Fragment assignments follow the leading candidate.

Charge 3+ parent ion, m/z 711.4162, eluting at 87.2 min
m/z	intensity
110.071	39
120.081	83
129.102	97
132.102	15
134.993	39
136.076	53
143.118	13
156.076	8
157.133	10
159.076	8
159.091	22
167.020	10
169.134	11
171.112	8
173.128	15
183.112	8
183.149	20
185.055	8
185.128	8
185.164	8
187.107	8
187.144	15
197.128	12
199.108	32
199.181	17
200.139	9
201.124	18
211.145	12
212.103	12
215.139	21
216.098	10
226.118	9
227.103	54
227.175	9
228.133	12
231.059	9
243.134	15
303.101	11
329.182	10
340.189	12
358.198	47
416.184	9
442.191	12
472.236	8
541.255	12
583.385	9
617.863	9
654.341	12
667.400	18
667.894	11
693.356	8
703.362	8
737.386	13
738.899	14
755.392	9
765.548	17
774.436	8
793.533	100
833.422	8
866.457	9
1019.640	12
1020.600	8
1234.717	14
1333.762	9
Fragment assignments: [(132.10, "y1"), (358.20, "y3"), (472.24, "y4"), (227.18, "b2"), (583.39, "b5"), (793.53, "b7"), (1019.64, "b9"), (1234.72, "b11"), (617.86, "b11++"), (1333.76, "b12"), (667.40, "b12++"), (243.13, "y2-H2O"), (340.19, "y3-H2O"), (199.18, "a2"), (329.18, "internal-TIN"), (442.19, "internal-PESQ"), (654.34, "internal-PESQVI")]
Proposed peptides:
  LLSRLPIPESQVITINPEL (confidence 0.99)
PTMs: none; Calculated mass: 2131.2253 Da; Intensity explained: 28%; Backbone bonds with an ion: 9 of 18; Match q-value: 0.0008; From protein: 6-phosphogluconolactonase (PGLS, O95336); Organism: Homo sapiens; Stretches of unproven order: S3-L5, P6-I7, P8-E9, S10-Q11, I13-I15, P17-E18

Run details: Species listed for the study: Escherichia coli and Homo sapiens. Conditions of this sample: strain: A549; material: cells. The experiment did not involve protease digestion of the sample. Peptides were fragmented with HCD and the spectra were recorded on Orbitrap Exploris 480.